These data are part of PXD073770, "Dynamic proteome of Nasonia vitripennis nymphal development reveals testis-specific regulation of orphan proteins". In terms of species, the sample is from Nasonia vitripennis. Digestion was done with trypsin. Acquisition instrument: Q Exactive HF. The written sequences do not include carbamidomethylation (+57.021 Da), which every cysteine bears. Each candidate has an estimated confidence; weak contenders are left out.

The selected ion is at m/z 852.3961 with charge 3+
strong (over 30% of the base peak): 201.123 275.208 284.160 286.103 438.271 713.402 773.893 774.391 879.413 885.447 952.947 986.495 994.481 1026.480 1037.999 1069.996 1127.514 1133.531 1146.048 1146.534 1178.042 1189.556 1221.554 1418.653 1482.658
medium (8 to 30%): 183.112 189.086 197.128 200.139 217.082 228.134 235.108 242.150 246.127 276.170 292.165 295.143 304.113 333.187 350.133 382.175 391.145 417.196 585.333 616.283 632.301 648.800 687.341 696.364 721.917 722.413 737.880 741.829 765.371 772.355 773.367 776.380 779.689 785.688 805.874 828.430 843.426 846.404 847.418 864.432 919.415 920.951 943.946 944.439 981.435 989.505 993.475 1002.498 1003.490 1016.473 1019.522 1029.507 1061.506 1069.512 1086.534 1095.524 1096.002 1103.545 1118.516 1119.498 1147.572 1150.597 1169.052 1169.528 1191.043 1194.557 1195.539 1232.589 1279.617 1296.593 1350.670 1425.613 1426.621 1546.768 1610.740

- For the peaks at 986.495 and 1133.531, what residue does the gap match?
  With a residue mass of 147.035, methionine (M) with oxidation matches the gap of 147.036.

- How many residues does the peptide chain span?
  21 residues in total.

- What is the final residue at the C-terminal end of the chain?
  Lysine (K)

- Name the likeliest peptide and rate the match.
  #1 LSTDSFFFKGEYM[Oxidation]TGDQFYKK: 0.99

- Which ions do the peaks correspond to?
  275.208 y2, 438.271 y3, 585.333 y4, 713.402 y5, 828.430 y6, 885.447 y7, 986.495 y8, 1133.531 y9, 1296.593 y10, 648.800 y10 2+, 1482.658 y12, 741.829 y12 2+, 1610.740 y13, 805.874 y13 2+, 879.413 y14 2+, 952.947 y15 2+, 1026.480 y16 2+, 1069.996 y17 2+, 1127.514 y18 2+, 1178.042 y19 2+, 785.688 y19 3+, 1221.554 y20 2+, 201.123 b2, 417.196 b4, 696.364 y5-NH3, 1232.589 y10-CH4SO, 1418.653 y12-CH4SO, 847.418 y14-CH4SO 2+, 920.951 y15-CH4SO 2+, 943.946 y15-H2O 2+, 944.439 y15-NH3 2+, 994.481 y16-CH4SO 2+, 1037.999 y17-CH4SO 2+, 1118.516 y18-H2O 2+, 1169.528 y19-NH3 2+, 1189.556 y20-CH4SO 2+, 183.112 b2-H2O, 284.160 b3-H2O, 846.404 p-H2O 3+, 189.086 int ST, 217.082 int TD, 235.108 int SF, 276.170 int FK, 286.103 int STD-H2O, 292.165 int YK, 295.143 int FF, 304.113 int STD, 350.133 int DSF, 382.175 int SFF, 391.145 int STDS